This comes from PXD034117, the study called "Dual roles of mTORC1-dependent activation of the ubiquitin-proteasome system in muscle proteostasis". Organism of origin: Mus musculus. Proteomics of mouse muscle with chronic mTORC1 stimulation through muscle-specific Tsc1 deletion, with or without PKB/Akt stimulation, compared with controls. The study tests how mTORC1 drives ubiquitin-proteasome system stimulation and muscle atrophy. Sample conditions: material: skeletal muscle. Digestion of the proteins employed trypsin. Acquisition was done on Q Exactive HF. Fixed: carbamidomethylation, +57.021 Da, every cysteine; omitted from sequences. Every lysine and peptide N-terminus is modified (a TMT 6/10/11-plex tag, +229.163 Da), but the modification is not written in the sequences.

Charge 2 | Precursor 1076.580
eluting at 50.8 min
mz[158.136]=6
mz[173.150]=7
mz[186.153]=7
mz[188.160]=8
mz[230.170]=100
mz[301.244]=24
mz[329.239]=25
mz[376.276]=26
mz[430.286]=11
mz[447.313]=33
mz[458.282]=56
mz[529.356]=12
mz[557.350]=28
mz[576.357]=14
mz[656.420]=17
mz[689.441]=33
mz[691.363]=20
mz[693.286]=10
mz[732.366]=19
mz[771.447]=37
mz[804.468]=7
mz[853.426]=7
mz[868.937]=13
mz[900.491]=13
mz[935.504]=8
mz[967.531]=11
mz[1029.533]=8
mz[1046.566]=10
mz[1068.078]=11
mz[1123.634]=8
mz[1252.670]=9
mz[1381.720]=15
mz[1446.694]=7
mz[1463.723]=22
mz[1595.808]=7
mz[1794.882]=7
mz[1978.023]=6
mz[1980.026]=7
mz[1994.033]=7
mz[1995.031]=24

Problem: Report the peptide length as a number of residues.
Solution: A total of 14 residues.

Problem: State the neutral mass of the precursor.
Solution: The expression (m/z − 1.00728) × 2 evaluates to 2151.145 Da.

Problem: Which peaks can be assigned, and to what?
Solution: 376.276 (y1 +K) | 447.313 (y2 +A) | 576.357 (y3 +E) | 689.441 (y4 +I) | 804.468 (y5 +D) | 967.531 (y6 +Y) | 1123.634 (y7 +R) | 1252.670 (y8 +E) | 1381.720 (y9 +E) | 691.363 (y9++) | 1595.808 (y11 +VD) | 329.239 (b1 +V) | 458.282 (b2 +E) | 557.350 (b3 +V) | 656.420 (b4 +V) | 771.447 (b5 +D) | 900.491 (b6 +E) | 1029.533 (b7 +E) | 1463.723 (b10 +RYD) | 732.366 (b10++) | 853.426 (b12++ +IE) | 1446.694 (b10-NH3) | 301.244 (a1) | 430.286 (a2) | 529.356 (a3) | 1068.078 (precursor-NH3++) | 230.170 (whole tag)

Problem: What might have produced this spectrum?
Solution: VEVVDEERYDIEAK - very high, 99%

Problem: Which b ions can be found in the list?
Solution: b1, b2, b3, b4, b5, b6, b7, b10 and b12.

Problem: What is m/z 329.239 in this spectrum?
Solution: The identity of the m/z 329.239 peak is b1: the first residue (V), charge 1+.

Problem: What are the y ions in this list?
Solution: y1, y2, y3, y4, y5, y6, y7, y8, y9 and y11.